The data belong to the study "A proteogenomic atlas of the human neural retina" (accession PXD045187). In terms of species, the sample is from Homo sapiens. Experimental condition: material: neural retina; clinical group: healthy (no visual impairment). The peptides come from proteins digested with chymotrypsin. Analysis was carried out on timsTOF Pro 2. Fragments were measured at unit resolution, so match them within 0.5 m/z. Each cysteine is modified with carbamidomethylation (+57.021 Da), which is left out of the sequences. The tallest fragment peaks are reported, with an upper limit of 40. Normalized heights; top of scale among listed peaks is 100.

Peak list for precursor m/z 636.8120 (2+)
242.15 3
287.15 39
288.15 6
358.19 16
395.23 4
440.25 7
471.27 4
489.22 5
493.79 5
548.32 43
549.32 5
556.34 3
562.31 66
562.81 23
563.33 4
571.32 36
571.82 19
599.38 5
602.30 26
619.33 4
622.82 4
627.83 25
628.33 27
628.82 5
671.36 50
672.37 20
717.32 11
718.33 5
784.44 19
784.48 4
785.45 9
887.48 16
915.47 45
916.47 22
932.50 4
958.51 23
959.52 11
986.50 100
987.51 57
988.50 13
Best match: SNRVVDLMAHM
Conf.: 0.99
Modifications: none
Formula: C52H89N17O16S2
Bond coverage: 6 of 10
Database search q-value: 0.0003
Peptide ends: one end was not made by the enzyme
Fragment assignments: 986.50 -> b(9); 562.31 -> b(10)++; 987.51 -> b(9) 13C; 671.36 -> b(6); 915.47 -> y(8); 287.15 -> y(2); 602.30 -> y(5); 627.83 -> prec-H2O++; 958.51 -> a(9); 916.47 -> y(8) 13C; 672.37 -> b(6) 13C; 784.44 -> b(7); 358.19 -> y(3) or b(3); 887.48 -> a(8); 717.32 -> y(6); 440.25 -> b(4)-NH3; 489.22 -> y(4); 493.79 -> b(9)++; 718.33 -> y(6) 13C; 471.27 -> y(4)-H2O; 556.34 -> b(5)